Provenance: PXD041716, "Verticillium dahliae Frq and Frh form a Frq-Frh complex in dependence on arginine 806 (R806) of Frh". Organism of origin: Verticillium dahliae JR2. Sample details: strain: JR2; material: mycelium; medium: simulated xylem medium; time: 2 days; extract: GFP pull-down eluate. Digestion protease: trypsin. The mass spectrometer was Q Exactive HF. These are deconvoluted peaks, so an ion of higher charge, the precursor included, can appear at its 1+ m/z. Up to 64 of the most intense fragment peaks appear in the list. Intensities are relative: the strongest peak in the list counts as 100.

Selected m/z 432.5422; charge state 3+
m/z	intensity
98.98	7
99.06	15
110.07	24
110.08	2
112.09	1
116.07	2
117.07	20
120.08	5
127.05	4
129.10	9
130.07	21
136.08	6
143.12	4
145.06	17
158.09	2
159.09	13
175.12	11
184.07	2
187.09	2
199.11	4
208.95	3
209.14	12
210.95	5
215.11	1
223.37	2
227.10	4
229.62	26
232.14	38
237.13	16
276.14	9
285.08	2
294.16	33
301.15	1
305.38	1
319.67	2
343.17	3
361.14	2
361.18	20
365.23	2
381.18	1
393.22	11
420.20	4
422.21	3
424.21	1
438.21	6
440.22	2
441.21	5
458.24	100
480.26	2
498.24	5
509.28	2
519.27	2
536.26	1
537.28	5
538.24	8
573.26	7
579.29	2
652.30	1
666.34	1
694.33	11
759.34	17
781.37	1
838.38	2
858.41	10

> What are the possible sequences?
{"GSGVHVWDPEGR": "near certain"}

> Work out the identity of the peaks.
175.12 y1, 232.14 y2, 361.18 y3, 458.24 y4, 229.62 y4++, 573.26 y5, 759.34 y6, 858.41 y7, 498.24 y8++, 145.06 b2, 301.15 b4, 438.21 b5, 537.28 b6, 838.38 b8, 158.09 y1-NH3, 215.11 y2-NH3, 343.17 y3-H2O, 440.22 y4-H2O, 441.21 y4-NH3, 127.05 b2-H2O, 184.07 b3-H2O, 420.20 b5-H2O, 519.27 b6-H2O, 117.07 a2, 509.28 a6, 199.11 PE-CO internal, 209.14 VH-CO internal, 227.10 PE internal, 237.13 VH internal, 294.16 GVH internal, 393.22 GVHV internal, 110.07 Imm-H, 112.09 Imm-R-NH3, 159.09 Imm-W

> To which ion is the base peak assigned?
m/z 458.24 corresponds to y4, i.e. the last 4 residues (PEGR), charge 1+.